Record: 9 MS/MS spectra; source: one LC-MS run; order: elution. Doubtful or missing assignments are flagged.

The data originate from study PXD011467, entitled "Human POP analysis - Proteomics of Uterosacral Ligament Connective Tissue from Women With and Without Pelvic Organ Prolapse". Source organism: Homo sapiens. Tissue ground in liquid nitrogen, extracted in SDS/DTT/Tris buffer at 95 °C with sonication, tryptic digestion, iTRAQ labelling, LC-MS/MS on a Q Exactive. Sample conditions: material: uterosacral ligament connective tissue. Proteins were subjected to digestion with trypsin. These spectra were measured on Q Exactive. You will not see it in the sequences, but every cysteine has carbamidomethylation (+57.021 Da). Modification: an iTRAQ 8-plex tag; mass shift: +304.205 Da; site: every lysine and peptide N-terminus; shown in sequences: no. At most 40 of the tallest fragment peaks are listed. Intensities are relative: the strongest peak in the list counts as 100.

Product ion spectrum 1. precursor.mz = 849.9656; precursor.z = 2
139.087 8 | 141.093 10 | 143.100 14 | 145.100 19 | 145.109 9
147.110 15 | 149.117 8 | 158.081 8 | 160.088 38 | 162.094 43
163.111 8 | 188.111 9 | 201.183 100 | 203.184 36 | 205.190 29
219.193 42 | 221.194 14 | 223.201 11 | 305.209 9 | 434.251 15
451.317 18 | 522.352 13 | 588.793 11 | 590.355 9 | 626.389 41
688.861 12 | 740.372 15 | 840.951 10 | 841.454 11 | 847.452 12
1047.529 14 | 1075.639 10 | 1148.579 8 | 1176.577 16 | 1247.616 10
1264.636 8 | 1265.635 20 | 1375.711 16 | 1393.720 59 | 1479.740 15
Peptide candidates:
1. ERQEAEEAK at M+1 | 0.99
Formula: C57[13C]14H120N20[15N]2O25
Cleavages seen: 6 of 8
Identified fragments: 451.317 -> y1 | 522.352 -> y2 | 434.251 -> b1 | 590.355 -> b2 | 847.452 -> b4 | 1047.529 -> b6 | 1176.577 -> b7 | 588.793 -> b7++ | 1247.616 -> b8 | 1148.579 -> a7 | 840.951 -> parent-NH3++ | 305.209 -> cleaved tag | 841.454 -> parent-NH3++ M+1

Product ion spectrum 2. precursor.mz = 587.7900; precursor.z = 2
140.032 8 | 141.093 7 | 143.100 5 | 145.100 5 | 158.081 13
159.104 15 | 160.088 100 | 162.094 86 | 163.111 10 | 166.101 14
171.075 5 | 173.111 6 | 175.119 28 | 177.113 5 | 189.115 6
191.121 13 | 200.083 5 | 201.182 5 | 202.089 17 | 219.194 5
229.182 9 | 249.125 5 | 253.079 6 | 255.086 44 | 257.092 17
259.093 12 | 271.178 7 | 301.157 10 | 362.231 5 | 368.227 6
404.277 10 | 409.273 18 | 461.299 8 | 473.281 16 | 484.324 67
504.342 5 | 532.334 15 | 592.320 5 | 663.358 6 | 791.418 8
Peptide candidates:
1. GTEAAGAM(+15.99)F | 0.40
2. other | 0.60
Identified fragments: 362.231 -> b1 | 592.320 -> b3 | 663.358 -> b4 | 791.418 -> b6 | 249.125 -> y2-CH4SO

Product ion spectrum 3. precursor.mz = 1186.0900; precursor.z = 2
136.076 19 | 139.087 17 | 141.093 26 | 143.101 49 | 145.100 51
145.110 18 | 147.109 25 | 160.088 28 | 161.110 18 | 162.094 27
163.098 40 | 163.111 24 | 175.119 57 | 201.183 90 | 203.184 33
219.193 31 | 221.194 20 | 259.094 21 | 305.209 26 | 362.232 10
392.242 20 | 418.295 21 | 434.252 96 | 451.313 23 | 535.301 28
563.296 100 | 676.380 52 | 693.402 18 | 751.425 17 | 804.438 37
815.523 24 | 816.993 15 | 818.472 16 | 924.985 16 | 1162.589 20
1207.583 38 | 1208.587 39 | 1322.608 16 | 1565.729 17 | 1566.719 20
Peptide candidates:
1. EELQSGVDAANSAAQQYQR at M+2 | 0.90
Formula: C91[13C]7H157N30[15N]O37
Cleavages seen: 7 of 18
Identified fragments: 175.119 -> y1 | 1207.583 -> y11 | 1322.608 -> y12 | 1565.729 -> y15 | 434.252 -> b1 | 563.296 -> b2 | 676.380 -> b3 | 804.438 -> b4 | 1162.589 -> b8 | 535.301 -> a2 | 136.076 -> imm Y | 1208.587 -> y11 M+1 | 1566.719 -> y15 M+1

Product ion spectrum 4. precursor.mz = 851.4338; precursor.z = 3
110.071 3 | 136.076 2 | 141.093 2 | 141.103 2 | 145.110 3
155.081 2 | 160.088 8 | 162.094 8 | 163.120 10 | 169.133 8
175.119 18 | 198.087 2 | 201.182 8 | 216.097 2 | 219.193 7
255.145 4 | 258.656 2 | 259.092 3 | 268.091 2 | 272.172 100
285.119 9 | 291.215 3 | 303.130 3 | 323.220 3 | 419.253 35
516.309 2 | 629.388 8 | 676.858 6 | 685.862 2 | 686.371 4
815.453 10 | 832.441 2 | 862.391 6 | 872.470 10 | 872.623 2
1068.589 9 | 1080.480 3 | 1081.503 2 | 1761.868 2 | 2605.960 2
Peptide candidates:
1. NPLGEGPVSNTVAFSTESADPR at M+3 | 0.90
Formula: C102[13C]7H173N30[15N]O39
Cleavages seen: 10 of 21
Identified fragments: 175.119 -> y1 | 272.172 -> y2 | 862.391 -> y8 | 1080.480 -> y10 | 419.253 -> b1 | 516.309 -> b2 | 629.388 -> b3 | 815.453 -> b5 | 872.470 -> b6 | 1068.589 -> b8 | 255.145 -> y2-NH3 | 155.081 -> int(GP) | 198.087 -> int(NT-H2O) | 216.097 -> int(NT) | 285.119 -> int(SNT-H2O) | 303.130 -> int(SNT)

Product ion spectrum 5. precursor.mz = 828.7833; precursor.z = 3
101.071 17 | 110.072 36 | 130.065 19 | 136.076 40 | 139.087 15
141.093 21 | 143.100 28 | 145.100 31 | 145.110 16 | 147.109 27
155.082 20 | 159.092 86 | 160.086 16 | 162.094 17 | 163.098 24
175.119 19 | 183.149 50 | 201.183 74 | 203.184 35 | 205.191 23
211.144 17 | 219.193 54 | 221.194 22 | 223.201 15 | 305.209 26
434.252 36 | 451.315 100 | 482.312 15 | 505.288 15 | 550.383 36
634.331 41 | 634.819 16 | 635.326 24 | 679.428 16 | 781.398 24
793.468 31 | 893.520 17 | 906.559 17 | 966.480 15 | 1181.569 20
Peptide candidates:
1. EAEFGQGTGPIWLNEVK at M+1 | 0.99
Formula: C99[13C]14H175N27[15N]2O33
Cleavages seen: 11 of 16
Identified fragments: 451.315 -> y1 | 550.383 -> y2 | 679.428 -> y3 | 793.468 -> y4 | 906.559 -> y5 | 434.252 -> b1 | 505.288 -> b2 | 634.331 -> b3 | 781.398 -> b4 | 966.480 -> b6 | 1181.569 -> b9 | 101.071 -> imm Q | 159.092 -> imm W | 305.209 -> cleaved tag

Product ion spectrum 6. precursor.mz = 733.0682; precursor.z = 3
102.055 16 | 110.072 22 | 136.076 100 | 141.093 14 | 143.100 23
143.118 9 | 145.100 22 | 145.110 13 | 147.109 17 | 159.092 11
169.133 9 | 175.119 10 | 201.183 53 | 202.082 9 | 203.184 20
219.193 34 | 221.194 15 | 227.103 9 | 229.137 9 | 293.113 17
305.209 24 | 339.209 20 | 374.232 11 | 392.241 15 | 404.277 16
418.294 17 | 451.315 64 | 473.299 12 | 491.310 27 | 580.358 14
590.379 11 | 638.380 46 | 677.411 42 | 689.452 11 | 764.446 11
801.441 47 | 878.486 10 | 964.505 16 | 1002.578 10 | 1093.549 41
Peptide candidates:
1. SVFYYEILNSPEK | 0.99
Formula: C89[13C]14H157N21[15N]2O29
Error: -4.6 ppm
Cleavages seen: 11 of 12
Identified fragments: 451.315 -> y1 | 580.358 -> y2 | 677.411 -> y3 | 339.209 -> y3++ | 764.446 -> y4 | 878.486 -> y5 | 392.241 -> b1 | 491.310 -> b2 | 638.380 -> b3 | 801.441 -> b4 | 964.505 -> b5 | 1093.549 -> b6 | 473.299 -> b2-H2O | 202.082 -> int(NS) | 227.103 -> int(PE) | 293.113 -> int(YE) | 102.055 -> imm E | 136.076 -> imm Y | 305.209 -> cleaved tag

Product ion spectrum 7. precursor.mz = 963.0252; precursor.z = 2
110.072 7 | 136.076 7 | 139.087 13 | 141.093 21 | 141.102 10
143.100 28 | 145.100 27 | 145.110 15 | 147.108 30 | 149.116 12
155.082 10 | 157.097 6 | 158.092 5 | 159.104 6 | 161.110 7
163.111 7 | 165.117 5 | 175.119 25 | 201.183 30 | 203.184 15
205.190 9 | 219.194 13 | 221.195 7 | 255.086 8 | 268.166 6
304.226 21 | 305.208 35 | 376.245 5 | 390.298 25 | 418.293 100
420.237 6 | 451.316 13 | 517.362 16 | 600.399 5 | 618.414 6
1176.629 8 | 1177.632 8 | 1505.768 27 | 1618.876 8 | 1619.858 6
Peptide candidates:
1. IPGIFELGISSQSDR at M+2 | 0.55
2. other | 0.45
Identified fragments: 175.119 -> y1 | 1505.768 -> y14 | 418.293 -> b1 | 158.092 -> y1-NH3 | 390.298 -> a1 | 268.166 -> int(PGI)

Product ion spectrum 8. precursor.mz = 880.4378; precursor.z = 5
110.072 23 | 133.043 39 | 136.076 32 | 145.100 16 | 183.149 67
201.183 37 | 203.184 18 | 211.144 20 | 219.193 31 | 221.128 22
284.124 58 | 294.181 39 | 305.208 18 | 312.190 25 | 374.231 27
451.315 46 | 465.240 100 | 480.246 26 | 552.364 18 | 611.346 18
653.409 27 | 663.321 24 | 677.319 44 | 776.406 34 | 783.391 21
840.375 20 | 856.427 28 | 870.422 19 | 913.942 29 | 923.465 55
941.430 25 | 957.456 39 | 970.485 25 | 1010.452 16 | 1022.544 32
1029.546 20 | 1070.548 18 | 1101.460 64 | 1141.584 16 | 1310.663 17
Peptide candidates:
1. CPDYTCPITFSSPADITILLDGSASVGSHNFDTTK at M+2 | 0.90
Formula: C178[13C]14H299N47[15N]2O64S2
Cleavages seen: 13 of 34
Identified fragments: 451.315 -> y1 | 552.364 -> y2 | 653.409 -> y3 | 1029.546 -> y6 | 1310.663 -> y9 | 856.427 -> y14++ | 913.942 -> y15++ | 970.485 -> y16++ | 465.240 -> b1 | 677.319 -> b3 | 840.375 -> b4 | 941.430 -> b5 | 1101.460 -> b6 | 183.149 -> int(PI-CO) | 211.144 -> int(PI) | 284.124 -> int(PAD) | 294.181 -> int(PIT-H2O) | 312.190 -> int(PIT) | 110.072 -> imm H | 133.043 -> imm C(cam) | 136.076 -> imm Y

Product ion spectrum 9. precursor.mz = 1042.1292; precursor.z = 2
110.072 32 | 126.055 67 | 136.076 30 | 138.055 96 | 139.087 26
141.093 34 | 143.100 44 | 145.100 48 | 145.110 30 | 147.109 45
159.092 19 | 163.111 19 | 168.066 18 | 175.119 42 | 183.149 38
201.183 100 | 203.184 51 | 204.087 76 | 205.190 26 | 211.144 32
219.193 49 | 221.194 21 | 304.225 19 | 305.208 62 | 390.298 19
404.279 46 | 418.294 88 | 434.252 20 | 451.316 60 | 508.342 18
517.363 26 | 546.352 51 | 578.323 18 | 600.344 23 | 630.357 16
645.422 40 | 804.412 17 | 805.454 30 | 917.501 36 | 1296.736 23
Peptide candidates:
1. IQVLGSLVSLEMGK at M+1 | 0.50
2. other | 0.50
Identified fragments: 451.316 -> y1 | 508.342 -> y2 | 418.294 -> b1 | 546.352 -> b2 | 645.422 -> b3 | 390.298 -> a1